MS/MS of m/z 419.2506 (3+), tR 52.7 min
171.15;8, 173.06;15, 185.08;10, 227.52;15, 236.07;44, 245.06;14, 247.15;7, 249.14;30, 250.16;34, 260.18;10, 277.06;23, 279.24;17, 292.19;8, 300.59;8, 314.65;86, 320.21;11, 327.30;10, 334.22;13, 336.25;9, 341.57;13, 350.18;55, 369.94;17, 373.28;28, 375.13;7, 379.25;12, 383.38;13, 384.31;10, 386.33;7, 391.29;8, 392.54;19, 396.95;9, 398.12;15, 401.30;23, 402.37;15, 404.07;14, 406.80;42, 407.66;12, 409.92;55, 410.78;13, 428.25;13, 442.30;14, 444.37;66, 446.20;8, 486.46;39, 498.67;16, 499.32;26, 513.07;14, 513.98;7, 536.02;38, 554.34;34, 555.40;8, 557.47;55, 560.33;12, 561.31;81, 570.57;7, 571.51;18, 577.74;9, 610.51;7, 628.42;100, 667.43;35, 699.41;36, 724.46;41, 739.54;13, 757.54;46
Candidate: (+57.02)-GKNAAEAIAILK, possible
Observed mass: 1254.730 Da
Peak annotations: [(250.16, "b5^2+"), (260.18, "y2"), (279.24, "y5^2+"), (314.65, "b6^2+ or y6^2+"), (350.18, "b7^2+"), (373.28, "y3"), (379.25, "y7^2+"), (406.80, "b8^2+"), (428.25, "b4"), (442.30, "b9^2+"), (444.37, "y4"), (499.32, "b5"), (557.47, "y5"), (571.51, "y11^2+"), (628.42, "y6 or b6"), (699.41, "b7"), (757.54, "y7")]

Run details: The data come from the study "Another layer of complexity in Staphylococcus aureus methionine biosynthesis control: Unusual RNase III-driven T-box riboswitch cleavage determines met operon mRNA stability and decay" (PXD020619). Species sampled: Staphylococcus aureus subsp. aureus str. Newman. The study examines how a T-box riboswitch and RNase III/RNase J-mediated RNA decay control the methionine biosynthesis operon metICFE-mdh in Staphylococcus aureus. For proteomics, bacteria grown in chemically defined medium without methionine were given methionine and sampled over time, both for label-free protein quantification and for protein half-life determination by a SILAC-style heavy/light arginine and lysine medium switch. Protease: trypsin. Note that fragmentation was by CID. Fragments were measured at unit resolution, so match them within 0.5 m/z.